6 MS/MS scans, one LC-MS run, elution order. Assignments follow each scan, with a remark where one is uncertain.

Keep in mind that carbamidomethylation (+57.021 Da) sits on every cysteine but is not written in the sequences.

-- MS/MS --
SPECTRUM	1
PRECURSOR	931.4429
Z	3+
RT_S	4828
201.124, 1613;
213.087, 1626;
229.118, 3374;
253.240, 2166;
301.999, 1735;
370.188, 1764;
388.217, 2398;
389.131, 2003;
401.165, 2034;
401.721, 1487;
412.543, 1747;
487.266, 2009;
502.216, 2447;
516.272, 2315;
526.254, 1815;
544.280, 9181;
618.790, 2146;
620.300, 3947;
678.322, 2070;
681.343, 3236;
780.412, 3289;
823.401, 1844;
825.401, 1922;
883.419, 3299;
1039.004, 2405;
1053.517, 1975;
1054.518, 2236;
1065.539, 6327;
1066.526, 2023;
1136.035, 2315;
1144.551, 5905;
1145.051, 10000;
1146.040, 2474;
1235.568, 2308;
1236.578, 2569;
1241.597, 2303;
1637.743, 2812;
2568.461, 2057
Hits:
* GDIDTPDVNVKGDIDGPDADVHGPGWK as its M+3 isotope | 0.85
Chemical formula: C120H181N33O44; Intensity explained: 41%; From protein: Neuroblast differentiation-associated protein AHNAK-like (NEMVEDRAFT_v1g192832, A7SRT1); Protein's organism: Nematostella vectensis
Assigned peaks: 401.17: b4, 487.27: y4, 502.22: b5, 544.28: y5, 681.34: y6, 780.41: y7, 1136.04: y22-NH3²⁺, 1144.55: y22²⁺, 1145.05: y22²⁺+i, 1235.57: y12, 1236.58: y12+i

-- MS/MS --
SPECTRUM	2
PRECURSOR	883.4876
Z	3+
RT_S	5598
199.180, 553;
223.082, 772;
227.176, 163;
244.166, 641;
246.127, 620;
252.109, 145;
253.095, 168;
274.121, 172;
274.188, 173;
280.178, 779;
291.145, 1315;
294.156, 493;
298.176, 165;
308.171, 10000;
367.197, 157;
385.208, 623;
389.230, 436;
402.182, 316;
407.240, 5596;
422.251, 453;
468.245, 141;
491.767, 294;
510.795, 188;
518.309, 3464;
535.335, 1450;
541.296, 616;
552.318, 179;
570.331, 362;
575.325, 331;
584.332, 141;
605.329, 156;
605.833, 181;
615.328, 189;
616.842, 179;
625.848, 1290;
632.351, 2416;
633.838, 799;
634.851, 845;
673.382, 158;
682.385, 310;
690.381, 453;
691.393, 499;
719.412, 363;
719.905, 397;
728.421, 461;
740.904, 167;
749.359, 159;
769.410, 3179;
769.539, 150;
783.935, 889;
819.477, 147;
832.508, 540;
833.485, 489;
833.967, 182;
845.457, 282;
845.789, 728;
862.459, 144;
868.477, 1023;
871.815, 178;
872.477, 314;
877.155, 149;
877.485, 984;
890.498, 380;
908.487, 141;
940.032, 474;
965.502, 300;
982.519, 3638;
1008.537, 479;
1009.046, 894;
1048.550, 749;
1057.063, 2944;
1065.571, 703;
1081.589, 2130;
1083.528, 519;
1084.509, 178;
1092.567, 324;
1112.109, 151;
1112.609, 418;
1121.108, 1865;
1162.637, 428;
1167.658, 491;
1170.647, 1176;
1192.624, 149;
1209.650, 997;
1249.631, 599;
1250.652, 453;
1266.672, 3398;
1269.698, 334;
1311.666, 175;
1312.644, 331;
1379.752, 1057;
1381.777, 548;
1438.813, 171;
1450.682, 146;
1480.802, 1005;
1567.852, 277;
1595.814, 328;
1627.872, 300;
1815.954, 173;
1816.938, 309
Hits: no reliable match

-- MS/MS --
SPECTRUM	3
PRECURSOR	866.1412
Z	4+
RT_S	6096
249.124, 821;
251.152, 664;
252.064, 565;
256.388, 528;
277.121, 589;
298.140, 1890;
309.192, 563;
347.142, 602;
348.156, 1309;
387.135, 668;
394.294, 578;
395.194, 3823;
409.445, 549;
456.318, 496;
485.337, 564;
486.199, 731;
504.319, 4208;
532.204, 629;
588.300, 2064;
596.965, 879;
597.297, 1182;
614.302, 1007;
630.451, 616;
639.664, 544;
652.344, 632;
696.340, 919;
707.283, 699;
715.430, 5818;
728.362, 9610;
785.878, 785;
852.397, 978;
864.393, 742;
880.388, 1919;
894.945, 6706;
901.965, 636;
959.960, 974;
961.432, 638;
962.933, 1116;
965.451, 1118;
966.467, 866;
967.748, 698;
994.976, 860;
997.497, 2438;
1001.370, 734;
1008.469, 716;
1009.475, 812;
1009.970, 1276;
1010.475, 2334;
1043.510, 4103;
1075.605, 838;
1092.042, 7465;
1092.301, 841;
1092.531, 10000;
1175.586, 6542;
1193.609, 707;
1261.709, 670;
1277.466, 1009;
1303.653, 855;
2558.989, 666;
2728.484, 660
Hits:
* AEFYGCTDGFEPPAEPECVKPLGCQCLSIK as its M+2 isotope | 0.90
Chemical formula: C150H227N37O49S4; Intensity explained: 50%; From protein: F5/8 type C domain-containing protein (NEMVEDRAFT_v1g129973, A7SSH2); Protein's organism: Nematostella vectensis
Assigned peaks: 249.12: internal EF-CO, 277.12: internal EF, 298.14: internal PAE, 348.16: b3, 387.14: internal PEC, 395.19: internal EPPA, 486.20: internal PECV, 588.30: y10²⁺, 596.97: y15³⁺, 597.30: y15³⁺+i, 652.34: y11²⁺, 728.36: y19³⁺, 894.95: y15²⁺, 965.45: y8, 994.98: y17²⁺, 1001.37: b9, 1043.51: y18²⁺, 1092.04: y19²⁺, 1175.59: y10, 1277.47: b11

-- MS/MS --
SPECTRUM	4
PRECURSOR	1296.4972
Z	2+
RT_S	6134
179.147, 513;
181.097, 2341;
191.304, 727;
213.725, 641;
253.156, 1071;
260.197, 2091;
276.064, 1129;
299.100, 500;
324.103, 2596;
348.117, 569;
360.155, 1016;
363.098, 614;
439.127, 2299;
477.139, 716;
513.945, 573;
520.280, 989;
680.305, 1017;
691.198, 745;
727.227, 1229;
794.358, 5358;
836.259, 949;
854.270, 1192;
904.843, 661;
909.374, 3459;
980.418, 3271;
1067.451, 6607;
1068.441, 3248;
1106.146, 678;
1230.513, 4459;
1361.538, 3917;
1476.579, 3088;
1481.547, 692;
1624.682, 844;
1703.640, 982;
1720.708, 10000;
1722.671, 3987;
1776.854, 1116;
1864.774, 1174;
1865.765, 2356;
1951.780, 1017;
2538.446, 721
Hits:
* YCDSNSGSPFDMYSADNCMEIK as its M+1 isotope | 0.98
Chemical formula: C106H155N27O41S4; Intensity explained: 77%; From protein: CUB domain-containing protein (NEMVEDRAFT_v1g232647, A7S3L6); Protein's organism: Nematostella vectensis
Assigned peaks: 260.20: y2, 276.06: internal CD, 324.10: b2, 360.16: internal PFD, 363.10: internal CDS, 439.13: b3, 477.14: internal CDSN, 520.28: y4, 680.31: y5, 727.23: b6, 794.36: y6, 854.27: b8-NH3, 909.37: y7, 980.42: y8, 1067.45: y9, 1068.44: y19-NH3²⁺, 1230.51: y10, 1361.54: y11, 1476.58: y12, 1720.71: y14, 1864.77: y16, 1865.77: y16+i, 1951.78: y17

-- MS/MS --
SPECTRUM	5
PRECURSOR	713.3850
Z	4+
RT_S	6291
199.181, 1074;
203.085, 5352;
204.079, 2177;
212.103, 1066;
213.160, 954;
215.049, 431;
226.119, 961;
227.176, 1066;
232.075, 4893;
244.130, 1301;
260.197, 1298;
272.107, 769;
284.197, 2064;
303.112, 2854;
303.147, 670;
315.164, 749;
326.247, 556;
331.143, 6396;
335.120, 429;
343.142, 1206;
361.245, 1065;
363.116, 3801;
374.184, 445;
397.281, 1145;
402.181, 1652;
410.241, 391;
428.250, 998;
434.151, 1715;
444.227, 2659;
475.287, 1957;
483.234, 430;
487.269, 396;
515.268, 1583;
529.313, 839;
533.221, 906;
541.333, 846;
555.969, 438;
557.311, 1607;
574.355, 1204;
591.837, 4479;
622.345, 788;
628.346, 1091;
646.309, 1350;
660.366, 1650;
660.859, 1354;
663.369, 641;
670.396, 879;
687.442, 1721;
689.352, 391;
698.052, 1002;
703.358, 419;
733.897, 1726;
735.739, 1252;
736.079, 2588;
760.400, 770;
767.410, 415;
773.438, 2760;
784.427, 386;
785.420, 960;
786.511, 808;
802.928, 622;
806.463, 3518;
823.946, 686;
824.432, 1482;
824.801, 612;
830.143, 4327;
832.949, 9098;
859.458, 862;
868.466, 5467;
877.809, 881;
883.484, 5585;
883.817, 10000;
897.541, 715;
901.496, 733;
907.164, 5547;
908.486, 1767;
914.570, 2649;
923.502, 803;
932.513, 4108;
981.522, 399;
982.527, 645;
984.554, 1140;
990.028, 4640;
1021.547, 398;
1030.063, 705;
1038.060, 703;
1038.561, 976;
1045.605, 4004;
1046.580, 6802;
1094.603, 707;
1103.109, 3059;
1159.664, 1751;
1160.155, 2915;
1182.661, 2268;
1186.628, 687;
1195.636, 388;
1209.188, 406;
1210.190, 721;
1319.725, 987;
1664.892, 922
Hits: none found

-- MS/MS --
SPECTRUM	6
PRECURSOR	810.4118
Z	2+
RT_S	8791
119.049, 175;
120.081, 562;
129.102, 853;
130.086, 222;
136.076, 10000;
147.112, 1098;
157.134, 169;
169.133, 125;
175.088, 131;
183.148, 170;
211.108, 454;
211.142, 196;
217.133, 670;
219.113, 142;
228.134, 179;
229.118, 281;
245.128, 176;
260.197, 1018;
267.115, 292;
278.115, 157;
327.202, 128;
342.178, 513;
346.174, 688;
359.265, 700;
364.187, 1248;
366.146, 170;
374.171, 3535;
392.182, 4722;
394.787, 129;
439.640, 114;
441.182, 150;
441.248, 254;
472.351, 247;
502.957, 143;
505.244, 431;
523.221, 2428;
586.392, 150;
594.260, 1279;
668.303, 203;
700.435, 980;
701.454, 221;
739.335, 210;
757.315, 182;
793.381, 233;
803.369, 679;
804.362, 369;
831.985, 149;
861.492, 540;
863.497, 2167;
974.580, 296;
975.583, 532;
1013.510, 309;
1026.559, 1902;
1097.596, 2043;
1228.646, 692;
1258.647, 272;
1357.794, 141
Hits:
* (+27.99)-LSYMAYYNNLVLK | 0.90
Chemical formula: C76H114N16O21S; Intensity explained: 81%; From protein: Vitellogenin (NEMVEDRAFT_v1g205229, A7S177); Protein's organism: Nematostella vectensis
Assigned peaks: 129.10: y1-H2O, 130.09: y1-NH3, 136.08: immonium Y, 147.11: y1, 211.11: b2-H2O, 228.13: internal NL, 229.12: b2, 260.20: y2, 278.12: internal YN, 327.20: internal NLV, 342.18: internal NNL, 359.27: y3, 364.19: a3, 366.15: internal YMA, 374.17: b3-H2O, 392.18: b3, 441.25: internal NNLV, 472.35: y4, 523.22: b4, 586.39: y5, 594.26: b5, 700.44: y6, 757.32: b6, 863.50: y7, 1026.56: y8, 1097.60: y9, 1228.65: y10

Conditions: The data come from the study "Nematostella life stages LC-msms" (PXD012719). The sample derives from Nematostella vectensis. Digestion protease: trypsin. These are HCD spectra acquired on Q Exactive.